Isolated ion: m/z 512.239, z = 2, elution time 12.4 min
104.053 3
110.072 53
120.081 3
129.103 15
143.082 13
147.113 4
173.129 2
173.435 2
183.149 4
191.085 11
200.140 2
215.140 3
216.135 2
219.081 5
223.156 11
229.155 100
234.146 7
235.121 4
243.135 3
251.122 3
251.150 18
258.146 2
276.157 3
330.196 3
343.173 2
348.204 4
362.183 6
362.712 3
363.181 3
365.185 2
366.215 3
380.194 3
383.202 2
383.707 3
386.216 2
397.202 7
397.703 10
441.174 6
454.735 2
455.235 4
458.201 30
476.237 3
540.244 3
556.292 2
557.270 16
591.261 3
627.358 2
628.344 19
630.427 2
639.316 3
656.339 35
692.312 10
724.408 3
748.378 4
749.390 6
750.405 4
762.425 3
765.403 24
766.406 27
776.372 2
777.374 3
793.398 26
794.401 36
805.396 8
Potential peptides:
1. SMITDAEEK - 0.90
Formula: C41H70N10O18S
Calculated mass: 1022.4590 Da
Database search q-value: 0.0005
Protein: Cysteine synthase, chloroplastic/chromoplastic (OASB, P47999)
Organism: Arabidopsis thaliana
Measured neutral mass: 1022.463 Da
Fragment ions: 104.053 Imm-M, 129.103 y1-H2O, 147.113 y1, 191.085 a2, 219.081 b2, 258.146 y2-H2O, 276.157 y2, 476.237 y4, 591.261 y5, 692.312 y6, 805.396 y7

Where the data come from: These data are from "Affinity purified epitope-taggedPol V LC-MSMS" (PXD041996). Biological source: Arabidopsis thaliana. Sample details: strain: T87 cell line; material: cultured cells; genotype: stably expressing 3xFLAG-10xHis-NRPE1 and GFP; extract: anti-FLAG affinity purified Pol V complex; medium: JPL3 medium. Digestion enzyme: trypsin. Fragmentation: HCD; instrument: Q Exactive.